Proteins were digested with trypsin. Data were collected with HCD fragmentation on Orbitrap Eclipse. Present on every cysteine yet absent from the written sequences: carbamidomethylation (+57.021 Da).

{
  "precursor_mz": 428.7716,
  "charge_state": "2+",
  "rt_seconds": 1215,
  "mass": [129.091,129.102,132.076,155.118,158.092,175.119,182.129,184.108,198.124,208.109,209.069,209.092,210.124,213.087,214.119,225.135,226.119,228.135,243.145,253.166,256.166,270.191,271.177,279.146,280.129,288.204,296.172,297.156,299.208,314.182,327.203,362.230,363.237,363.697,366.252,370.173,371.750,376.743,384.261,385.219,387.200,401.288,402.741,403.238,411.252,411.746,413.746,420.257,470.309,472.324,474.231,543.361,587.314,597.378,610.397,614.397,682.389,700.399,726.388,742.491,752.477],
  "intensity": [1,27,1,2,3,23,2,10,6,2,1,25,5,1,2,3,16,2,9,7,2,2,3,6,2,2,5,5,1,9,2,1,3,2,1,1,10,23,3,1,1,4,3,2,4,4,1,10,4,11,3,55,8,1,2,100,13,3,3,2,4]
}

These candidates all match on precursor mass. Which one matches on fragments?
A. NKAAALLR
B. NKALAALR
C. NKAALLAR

A - NKAAALLR. b and y ions with a match: 11 for A, 8 for B and 9 for C.

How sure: firm, 99%
Fragment ions:
614.397,y6
543.361,y5
175.119,y1
226.119,b2-NH3
472.324,y4
371.750,y7^2
420.257,parent-NH3^2
184.108,b4-H2O^2
314.182,b3
243.145,b2
297.156,b3-NH3
296.172,b3-H2O
401.288,y3
363.237,y7-NH3^2
271.177,y2-NH3
225.135,b2-H2O
158.092,y1-NH3
384.261,y3-NH3
214.119,int(AAA)
327.203,int(AAAL)
288.204,y2
256.166,int(AAL)
742.491,y7
385.219,b4
Probably co-isolated: LRISPDR, charge 2, m/z 428.75; its peaks: b2 270.191, y3 387.200, b4 470.309, y4 474.231, y5 587.314, b6 682.389